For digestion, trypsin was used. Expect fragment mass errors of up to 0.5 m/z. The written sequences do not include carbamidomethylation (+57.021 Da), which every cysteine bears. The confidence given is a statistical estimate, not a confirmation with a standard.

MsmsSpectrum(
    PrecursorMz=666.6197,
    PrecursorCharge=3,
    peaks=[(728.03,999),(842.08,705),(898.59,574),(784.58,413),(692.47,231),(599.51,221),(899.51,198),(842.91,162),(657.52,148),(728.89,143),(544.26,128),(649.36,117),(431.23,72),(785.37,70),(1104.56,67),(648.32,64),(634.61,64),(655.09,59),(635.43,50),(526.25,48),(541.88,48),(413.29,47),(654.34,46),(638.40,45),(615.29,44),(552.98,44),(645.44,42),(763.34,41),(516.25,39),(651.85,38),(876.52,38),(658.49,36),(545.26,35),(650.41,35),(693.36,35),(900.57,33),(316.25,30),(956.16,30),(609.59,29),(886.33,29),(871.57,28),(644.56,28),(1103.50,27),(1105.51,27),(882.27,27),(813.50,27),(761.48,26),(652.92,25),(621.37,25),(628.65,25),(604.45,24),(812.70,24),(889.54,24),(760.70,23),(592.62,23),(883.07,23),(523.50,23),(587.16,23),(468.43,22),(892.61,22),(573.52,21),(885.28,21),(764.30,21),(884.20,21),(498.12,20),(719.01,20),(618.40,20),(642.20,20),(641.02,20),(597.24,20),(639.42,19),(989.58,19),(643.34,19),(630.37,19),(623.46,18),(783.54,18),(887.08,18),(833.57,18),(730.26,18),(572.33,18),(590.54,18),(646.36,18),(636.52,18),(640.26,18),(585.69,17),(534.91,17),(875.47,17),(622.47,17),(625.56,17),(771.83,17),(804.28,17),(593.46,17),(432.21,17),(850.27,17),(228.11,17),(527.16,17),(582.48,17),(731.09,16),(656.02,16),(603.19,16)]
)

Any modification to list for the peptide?
No, there is none to report.

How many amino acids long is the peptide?
Its length is 16 residues.

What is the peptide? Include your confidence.
#1 SDLDIADWFYGQDHCR (99%)

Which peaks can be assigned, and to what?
{"y4": 587.16, "y8 2+": 541.88, "y10 2+": 692.47, "y11 2+": 728.03, "y12 2+": 784.58, "y13 2+": 842.08, "y14 2+": 898.59, "y14 3+": 599.51, "b3": 316.25, "b4": 431.23, "b5": 544.26, "b6": 615.29, "b5-H2O": 526.25, "b4 isotope": 432.21, "b5-H2O isotope": 527.16, "b5 isotope": 545.26}